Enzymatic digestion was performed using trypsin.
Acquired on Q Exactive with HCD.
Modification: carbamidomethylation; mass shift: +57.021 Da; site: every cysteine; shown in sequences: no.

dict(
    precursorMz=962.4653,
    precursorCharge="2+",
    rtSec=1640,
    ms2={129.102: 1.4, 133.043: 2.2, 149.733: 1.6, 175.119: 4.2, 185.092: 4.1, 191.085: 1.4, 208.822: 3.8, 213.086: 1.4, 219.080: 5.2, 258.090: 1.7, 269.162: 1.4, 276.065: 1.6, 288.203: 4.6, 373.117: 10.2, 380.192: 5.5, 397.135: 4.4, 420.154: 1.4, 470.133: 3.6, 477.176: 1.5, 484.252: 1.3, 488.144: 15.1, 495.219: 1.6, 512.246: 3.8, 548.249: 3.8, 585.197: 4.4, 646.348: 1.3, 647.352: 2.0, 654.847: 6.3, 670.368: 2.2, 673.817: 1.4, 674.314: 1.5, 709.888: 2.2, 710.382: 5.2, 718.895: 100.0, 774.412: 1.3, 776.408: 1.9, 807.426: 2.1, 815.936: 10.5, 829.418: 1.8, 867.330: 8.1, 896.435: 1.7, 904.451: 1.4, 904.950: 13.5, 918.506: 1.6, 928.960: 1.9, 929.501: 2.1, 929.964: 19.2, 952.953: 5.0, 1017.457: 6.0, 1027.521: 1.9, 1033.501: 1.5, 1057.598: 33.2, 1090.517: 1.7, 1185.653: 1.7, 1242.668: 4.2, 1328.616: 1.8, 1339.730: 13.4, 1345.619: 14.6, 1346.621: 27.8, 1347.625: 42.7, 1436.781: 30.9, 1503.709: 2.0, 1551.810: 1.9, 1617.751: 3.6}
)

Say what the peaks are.
718.895	y13^2
1057.598	y9
1436.781	y13
488.144	b4
904.950	y16^2
1339.730	y12
373.117	b3
867.330	b8
380.192	int PPGQ
710.382	y13-NH3^2
585.197	b5
1242.668	y11
185.092	a2
470.133	b4-H2O
709.888	y13-H2O^2
670.368	y12^2
133.043	immonium C(cam)
776.408	y14^2
1551.810	y14
258.090	int PC
896.435	y16-NH3^2
1185.653	y10
276.065	int CD
129.102	y1-H2O
213.086	b2

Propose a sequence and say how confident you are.
  DPCDPPGQPEVTNITRK (near certain)